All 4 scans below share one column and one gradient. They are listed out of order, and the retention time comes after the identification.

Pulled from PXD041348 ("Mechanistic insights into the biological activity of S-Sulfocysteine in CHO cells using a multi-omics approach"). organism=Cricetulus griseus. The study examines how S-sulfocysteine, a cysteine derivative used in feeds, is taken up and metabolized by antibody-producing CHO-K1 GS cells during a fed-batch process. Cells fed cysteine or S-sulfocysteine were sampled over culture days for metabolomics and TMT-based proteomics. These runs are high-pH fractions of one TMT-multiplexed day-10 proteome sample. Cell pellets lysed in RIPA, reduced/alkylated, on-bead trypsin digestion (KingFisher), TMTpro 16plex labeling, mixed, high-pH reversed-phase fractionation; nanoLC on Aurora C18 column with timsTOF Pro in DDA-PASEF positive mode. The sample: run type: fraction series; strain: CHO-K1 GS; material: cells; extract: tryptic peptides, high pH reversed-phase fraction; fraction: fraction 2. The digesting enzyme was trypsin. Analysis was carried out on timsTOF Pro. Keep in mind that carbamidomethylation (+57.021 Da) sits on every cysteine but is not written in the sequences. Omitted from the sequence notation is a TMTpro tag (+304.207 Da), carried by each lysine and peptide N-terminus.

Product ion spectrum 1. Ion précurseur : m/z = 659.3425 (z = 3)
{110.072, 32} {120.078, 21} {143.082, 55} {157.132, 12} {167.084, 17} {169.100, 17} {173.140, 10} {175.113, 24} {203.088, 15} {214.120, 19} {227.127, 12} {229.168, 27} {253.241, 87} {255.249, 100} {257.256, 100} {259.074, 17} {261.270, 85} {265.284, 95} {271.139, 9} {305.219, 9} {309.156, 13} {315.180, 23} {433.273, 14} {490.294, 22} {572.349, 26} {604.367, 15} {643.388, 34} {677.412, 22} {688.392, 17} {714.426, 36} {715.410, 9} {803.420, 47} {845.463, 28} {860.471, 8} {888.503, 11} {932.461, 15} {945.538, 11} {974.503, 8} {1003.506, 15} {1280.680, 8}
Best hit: QGPTDEAQMAAAAALAR
Certainty: almost certain
Peak assignments: 803.420 (b5) | 714.426 (y8) | 643.388 (y7) | 845.463 (y9) | 572.349 (y6) | 490.294 (b2) | 214.120 (internal AAA) | 688.392 (b4) | 932.461 (b6) | 1003.506 (b7) | 433.273 (b1)
tR = 106.1 min

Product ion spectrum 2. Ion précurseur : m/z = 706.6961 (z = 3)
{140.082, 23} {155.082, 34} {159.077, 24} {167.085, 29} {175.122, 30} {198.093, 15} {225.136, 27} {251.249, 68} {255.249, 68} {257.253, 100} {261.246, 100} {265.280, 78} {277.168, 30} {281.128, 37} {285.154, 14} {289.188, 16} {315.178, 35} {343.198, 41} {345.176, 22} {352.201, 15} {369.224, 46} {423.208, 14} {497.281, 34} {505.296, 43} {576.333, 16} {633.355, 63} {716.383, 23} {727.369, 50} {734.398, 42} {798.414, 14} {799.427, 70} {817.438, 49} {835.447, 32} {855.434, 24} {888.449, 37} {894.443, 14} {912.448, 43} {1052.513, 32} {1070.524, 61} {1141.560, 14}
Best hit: EAAGTTAAAGTGGATEQPPR
Certainty: almost certain
Peak assignments: 633.355 (b4) | 1070.524 (y11) | 727.369 (y6) | 817.438 (b6-H2O) | 369.224 (y3) | 505.296 (b2) | 912.448 (y9) | 734.398 (b5) | 497.281 (y4) | 835.447 (b6) | 1052.513 (y11-H2O) | 175.122 (y1) | 855.434 (y8) | 159.077 (internal GT) | 716.383 (b5-H2O) | 345.176 (internal TTAA) | 576.333 (b3) | 352.201 (y3-NH3) | 798.414 (y7) | 1141.560 (y12) | 894.443 (y9-H2O)
tR = 54.0 min

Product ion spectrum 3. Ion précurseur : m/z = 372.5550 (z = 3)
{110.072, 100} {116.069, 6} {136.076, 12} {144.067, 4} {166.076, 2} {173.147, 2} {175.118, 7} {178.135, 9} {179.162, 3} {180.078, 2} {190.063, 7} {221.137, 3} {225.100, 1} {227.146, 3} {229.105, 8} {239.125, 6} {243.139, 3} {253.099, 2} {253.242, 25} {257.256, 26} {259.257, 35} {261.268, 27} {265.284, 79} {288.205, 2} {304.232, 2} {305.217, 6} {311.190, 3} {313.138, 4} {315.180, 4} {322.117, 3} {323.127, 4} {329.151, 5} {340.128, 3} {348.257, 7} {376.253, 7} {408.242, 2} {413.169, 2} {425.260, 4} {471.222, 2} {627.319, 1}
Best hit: AISDHIR
Certainty: highly likely
Peak assignments: 110.072 (imm(H)) | 175.118 (y1) | 376.253 (b1) | 348.257 (a1) | 425.260 (y3) | 288.205 (y2) | 627.319 (y5)
tR = 46.3 min

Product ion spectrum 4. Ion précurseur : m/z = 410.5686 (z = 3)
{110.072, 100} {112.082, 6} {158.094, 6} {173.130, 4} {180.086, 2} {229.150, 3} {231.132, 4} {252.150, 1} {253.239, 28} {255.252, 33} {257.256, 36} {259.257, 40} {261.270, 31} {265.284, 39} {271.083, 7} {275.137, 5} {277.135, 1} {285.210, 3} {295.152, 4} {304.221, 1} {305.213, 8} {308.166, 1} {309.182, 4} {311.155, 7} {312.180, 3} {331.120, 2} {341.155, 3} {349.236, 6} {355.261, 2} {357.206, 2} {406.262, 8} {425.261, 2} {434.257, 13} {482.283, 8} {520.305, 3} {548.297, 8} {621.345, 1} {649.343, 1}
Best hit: ENTVGLHR
Certainty: almost certain
Peak assignments: 110.072 (imm(H)) | 434.257 (b1) | 406.262 (a1) | 305.213 (cleaved tag) | 548.297 (b2) | 482.283 (y4) | 158.094 (y1-NH3) | 295.152 (y2-NH3) | 520.305 (a2) | 312.180 (y2) | 425.261 (y3) | 621.345 (a3) | 649.343 (b3)
tR = 38.3 min